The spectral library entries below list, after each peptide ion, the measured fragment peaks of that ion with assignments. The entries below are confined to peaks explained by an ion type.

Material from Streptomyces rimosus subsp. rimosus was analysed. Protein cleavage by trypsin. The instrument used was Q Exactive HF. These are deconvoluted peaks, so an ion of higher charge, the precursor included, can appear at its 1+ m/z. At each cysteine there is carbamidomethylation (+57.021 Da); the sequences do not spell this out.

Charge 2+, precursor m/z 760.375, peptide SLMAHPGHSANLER
110.072 229 Imm-H
173.129 49 a2
175.119 122 y1
181.109 30 int(AH-CO)
201.124 75 b2
209.104 36 int(AH)
235.120 27 int(HP)
332.164 64 b3
340.145 24 int(MAH)
403.204 32 b4
481.744 15 y9-H2O(2+)
512.267 187 a5
522.251 20 b5-H2O
540.261 124 b5
602.326 11 y5
689.357 49 y6
751.375 20 parent-H2O(2+)
826.412 19 y7
883.437 61 y8
963.465 29 y9-NH3
980.492 999 y9
1099.541 80 y10-H2O
1117.549 127 y10
1188.591 39 y11
1319.626 32 y12
Assignment confidence: firm, 99%

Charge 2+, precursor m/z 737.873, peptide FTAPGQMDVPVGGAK
120.081 234 Imm-F
129.103 93 y1-H2O
130.087 48 y1-NH3
147.113 106 y1
186.088 49 int(GGA)
221.129 76 a2
231.114 518 b2-H2O
249.124 58 b2
275.171 37 y3
283.141 301 int(PGQ)
302.151 145 b3-H2O
312.154 30 int(DVP)
332.192 194 y4
354.175 35 int(APGQ)
382.210 40 int(PVGGA)
414.181 58 int(PGQM)
431.258 34 y5
528.316 837 y6
529.208 121 int(PGQMD)
627.384 225 y7
628.278 46 int(PGQMDV)
742.411 251 y8
873.453 364 y9
983.500 79 y10-H2O
984.490 37 y10-NH3
1001.510 75 y10
1058.533 335 y11
1138.563 134 y12-NH3
1155.586 999 y12
1226.624 187 y13
Assignment confidence: firm, 99%

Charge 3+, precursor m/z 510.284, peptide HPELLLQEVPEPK
110.072 999 Imm-H
129.103 530 y1-H2O
130.086 156 y1-NH3
147.113 232 y1
187.108 170 y3(2+)
226.156 140 y2-H2O
235.122 160 b2
244.167 749 y2
346.148 102 b3-H2O
470.262 491 y4
477.246 274 b4
562.338 71 a5
569.333 62 y5
572.314 184 b5-H2O
590.336 479 b5
685.400 57 b6-H2O
698.371 95 y6
703.416 204 b6
808.420 79 y7-H2O
809.406 162 y7-NH3
Assignment confidence: firm, 99%